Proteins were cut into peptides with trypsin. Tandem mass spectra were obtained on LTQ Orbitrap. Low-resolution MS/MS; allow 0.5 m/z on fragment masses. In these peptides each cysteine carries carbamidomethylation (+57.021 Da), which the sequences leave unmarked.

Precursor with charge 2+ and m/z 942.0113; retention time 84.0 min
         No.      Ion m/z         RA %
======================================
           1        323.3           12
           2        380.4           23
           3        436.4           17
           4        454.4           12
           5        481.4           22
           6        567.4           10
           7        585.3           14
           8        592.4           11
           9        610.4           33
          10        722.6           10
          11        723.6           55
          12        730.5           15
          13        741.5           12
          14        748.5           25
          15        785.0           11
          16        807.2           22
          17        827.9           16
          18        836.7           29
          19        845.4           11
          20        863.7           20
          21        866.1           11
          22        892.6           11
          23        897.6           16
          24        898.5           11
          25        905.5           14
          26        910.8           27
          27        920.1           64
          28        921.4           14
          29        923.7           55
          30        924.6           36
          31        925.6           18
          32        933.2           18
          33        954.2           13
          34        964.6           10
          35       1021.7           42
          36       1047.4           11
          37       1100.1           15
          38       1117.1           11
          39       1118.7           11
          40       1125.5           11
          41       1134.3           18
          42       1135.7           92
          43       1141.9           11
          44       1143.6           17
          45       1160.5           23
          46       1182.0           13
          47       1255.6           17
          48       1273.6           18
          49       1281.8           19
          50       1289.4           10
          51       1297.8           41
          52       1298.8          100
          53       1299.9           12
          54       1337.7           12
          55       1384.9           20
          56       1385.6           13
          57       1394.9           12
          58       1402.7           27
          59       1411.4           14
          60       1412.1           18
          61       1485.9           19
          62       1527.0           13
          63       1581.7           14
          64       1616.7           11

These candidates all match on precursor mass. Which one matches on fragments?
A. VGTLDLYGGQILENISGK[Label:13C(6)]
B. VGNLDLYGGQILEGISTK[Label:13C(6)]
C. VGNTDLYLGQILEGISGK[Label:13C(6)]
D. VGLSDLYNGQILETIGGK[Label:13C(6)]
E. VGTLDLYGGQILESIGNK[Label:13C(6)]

D
Matched b and y ions: 3 for A, 6 for B, 4 for C, 21 for D and 4 for E.

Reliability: high, 99%
Peaks accounted for:
y4 380.4
y5 481.4
y6 610.4
y7 723.6
y8 836.7
y9 964.6
y10 1021.7
y11 1135.7
y12 1298.8
y13 1412.1
y14 1527.0
y17++ 892.6
b6 585.3
b7 748.5
b11 1160.5
b12 1273.6
b13 1402.7
y6-H2O 592.4
y11-NH3 1118.7
y12-NH3 1281.8
y13-NH3 1394.9
b5-H2O 454.4
b6-H2O 567.4
b7-H2O 730.5
b8-NH3 845.4
b11-NH3 1143.6
b12-H2O 1255.6
b13-H2O 1384.9
b14-H2O 1485.9
parent-H2O++ 933.2
y12 isotope 1299.9